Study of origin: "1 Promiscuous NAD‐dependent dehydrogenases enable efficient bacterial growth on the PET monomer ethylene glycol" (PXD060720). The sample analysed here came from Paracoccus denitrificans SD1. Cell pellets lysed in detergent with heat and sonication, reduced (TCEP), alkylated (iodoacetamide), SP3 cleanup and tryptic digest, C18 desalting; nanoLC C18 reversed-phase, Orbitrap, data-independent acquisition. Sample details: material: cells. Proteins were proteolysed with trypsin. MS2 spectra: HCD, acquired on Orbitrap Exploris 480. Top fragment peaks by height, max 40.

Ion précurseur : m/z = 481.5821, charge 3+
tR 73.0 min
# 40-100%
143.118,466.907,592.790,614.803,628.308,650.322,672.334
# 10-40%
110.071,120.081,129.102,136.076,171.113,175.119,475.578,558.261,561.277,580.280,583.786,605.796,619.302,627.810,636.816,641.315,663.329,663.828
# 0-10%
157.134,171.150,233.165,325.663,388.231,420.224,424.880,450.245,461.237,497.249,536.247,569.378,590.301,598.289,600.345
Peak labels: -
Call: unassigned